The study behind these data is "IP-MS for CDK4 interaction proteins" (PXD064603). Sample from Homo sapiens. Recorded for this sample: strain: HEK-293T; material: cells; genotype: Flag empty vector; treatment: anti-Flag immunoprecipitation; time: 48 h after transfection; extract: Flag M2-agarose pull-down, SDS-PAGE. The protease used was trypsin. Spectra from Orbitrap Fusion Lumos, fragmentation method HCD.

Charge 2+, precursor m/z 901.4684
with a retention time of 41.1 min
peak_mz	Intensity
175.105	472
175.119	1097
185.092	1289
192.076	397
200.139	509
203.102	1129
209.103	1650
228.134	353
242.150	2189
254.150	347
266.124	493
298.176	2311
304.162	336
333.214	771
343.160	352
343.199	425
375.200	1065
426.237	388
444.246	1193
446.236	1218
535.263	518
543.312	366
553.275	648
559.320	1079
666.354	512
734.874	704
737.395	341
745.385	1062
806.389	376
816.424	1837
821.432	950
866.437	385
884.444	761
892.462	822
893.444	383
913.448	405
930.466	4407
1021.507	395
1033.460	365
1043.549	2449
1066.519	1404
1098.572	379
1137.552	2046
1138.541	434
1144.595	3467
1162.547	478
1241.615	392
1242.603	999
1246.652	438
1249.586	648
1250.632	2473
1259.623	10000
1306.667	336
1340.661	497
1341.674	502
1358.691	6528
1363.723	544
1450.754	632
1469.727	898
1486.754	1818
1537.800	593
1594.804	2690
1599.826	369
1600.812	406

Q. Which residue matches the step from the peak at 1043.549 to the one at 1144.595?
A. They sit 101.046 apart, and that matches threonine (T) (residue mass 101.048).

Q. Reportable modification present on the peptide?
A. Yes, this peptide carries carbamidomethylation on E11.

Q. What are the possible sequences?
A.
1. TTLQVDTLNAE[+57.0215]LAAER: 0.90

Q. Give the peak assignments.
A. 1259.623: y11 | 1358.691: y12 | 930.466: y8 | 1144.595: y10 | 1043.549: y9 | 298.176: b3-H2O | 242.150: int LQ | 816.424: y7 | 1486.754: y13 | 185.092: b2-H2O | 446.236: y4 | 444.246: b4 | 203.102: b2 | 175.119: y1 | 559.320: y5 | 375.200: y3 | 745.385: y6 | 1242.603: y11-NH3 | 1469.727: y13-NH3 | 892.462: precursor-H2O 2+ | 734.874: y13-H2O 2+ | 200.139: int QV-CO | 1341.674: y12-NH3 | 175.105: a2 | 343.199: int TLQ | 1241.615: y11-H2O | 426.237: b4-H2O | 1599.826: y14 | 543.312: b5 | 228.134: int QV | 343.160: int QVD | 304.162: y2

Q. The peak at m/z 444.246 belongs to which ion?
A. The peak at m/z 444.246 is b4: the first 4 residues (TTLQ), charge 1+.

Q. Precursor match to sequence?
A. The theoretical m/z is 901.4682, which gives an error of +0.3 ppm.

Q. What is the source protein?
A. Myosin-10 (MYH10, P35580), residues 1762 to 1777.